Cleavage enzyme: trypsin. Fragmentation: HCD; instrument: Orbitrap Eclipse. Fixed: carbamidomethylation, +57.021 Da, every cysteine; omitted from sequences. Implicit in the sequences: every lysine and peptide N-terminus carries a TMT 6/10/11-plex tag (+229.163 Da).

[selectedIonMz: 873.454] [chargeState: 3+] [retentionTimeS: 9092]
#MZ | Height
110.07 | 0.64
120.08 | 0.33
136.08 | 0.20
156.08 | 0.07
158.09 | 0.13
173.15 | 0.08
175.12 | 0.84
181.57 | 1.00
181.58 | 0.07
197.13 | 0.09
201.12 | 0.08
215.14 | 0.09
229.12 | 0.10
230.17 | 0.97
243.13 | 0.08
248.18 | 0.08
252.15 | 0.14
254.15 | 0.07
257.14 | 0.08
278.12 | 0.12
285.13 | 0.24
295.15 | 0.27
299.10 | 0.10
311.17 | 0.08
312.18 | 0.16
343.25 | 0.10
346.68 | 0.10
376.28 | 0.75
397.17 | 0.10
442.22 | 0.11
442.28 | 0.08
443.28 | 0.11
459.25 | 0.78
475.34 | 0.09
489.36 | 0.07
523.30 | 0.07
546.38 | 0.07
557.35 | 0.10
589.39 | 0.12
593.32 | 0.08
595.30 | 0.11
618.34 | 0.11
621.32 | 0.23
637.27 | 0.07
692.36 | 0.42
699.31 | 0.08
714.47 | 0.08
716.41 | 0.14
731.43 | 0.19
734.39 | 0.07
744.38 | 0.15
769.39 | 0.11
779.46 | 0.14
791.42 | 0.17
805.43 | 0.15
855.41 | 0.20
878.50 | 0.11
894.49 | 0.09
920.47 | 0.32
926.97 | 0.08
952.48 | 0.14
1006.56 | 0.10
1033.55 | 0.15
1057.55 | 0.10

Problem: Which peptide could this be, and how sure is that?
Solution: GGNYAVELVNDSLYDW[+3.9949]NVK (0.90)

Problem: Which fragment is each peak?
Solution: 230.17 [tag ion] | 376.28 [y1] | 692.36 [b5] | 920.47 [b7] | 621.32 [b4] | 136.08 [imm Y] | 791.42 [b6] | 1033.55 [b8] | 779.46 [y4] | 589.39 [y3] | 1057.55 [y6] | 894.49 [y5] | 475.34 [y2] | 593.32 [a4]

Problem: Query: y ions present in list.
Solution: y1, y2, y3, y4, y5 and y6.

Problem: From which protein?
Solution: Ubiquitin-conjugating enzyme E2 Q1 (Ube2q1, Q7TSS2), residues 271 to 289.